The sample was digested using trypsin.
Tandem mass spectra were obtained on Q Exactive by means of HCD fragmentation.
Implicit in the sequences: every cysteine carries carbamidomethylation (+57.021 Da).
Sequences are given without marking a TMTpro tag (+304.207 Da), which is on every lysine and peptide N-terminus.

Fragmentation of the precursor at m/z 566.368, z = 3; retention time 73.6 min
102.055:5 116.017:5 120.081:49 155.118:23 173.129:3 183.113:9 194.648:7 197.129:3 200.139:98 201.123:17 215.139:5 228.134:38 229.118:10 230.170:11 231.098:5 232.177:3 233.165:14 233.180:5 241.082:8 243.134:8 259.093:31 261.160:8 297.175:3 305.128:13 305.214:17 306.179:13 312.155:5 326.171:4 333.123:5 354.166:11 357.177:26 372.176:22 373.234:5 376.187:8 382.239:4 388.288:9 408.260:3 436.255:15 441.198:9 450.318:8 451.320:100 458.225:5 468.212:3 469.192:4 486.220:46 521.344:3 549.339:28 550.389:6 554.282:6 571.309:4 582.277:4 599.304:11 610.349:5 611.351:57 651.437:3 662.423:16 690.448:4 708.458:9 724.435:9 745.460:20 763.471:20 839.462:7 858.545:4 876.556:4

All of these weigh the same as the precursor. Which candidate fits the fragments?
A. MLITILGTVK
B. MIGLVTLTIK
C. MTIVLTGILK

Option: A; peptide: MLITILGTVK.

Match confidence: firm
Peaks accounted for: 451.320 (y1), 549.339 (b2), 745.460 (b4-H2O), 763.471 (b4), 305.214 (tag ion), 662.423 (b3), 436.255 (b1), 708.458 (y4), 550.389 (y2), 876.556 (b5), 690.448 (y4-H2O), 858.545 (b5-H2O), 521.344 (a2), 651.437 (y3), 408.260 (a1)